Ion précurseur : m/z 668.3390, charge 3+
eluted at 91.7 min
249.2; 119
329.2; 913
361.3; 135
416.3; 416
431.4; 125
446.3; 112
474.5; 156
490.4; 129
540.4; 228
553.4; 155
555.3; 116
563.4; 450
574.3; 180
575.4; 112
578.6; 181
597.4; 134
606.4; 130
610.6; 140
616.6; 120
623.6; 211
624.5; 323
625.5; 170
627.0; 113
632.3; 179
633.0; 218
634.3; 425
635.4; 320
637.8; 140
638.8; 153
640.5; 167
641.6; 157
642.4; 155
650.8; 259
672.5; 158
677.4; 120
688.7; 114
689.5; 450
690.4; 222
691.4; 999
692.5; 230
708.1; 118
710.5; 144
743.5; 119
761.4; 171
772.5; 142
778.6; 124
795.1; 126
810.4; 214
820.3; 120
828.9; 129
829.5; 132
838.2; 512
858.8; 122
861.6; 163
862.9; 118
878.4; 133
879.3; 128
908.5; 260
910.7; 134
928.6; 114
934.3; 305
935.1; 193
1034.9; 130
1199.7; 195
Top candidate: VSSSLWTFSFGLGAFSGPR, probability 0.99
Modifications: none
Calculated monoisotopic mass: 2001.9949 Da
Backbone bonds with an ion: 12 of 18
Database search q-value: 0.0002
Neutral mass: 2001.995 Da
Ion assignments: y(3)+ 329.2, b(4)+ 361.3, y(4)+ 416.3, y(9)++ 431.4, b(5)+ 474.5, y(5)+ 563.4, y(6)+ 634.3, y(13)++ 672.5, y(7)+ 691.4, y(7)+ iso1 692.5, b(7)+ 761.4, b(16)++ 838.2, y(9)+ 861.6, b(8)+ 908.5, b(11)+ 1199.7

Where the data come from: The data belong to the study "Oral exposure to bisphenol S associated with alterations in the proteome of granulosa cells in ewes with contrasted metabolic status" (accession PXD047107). The analysed material came from Ovis aries. The sample: strain: Ile-de-France; material: granulosa cells from preovulatory follicles; fraction: gel band 1. Digestion of the proteins employed trypsin. The instrument in this experiment was LTQ Orbitrap Velos. MS2 resolution: low (0.5 m/z tolerance).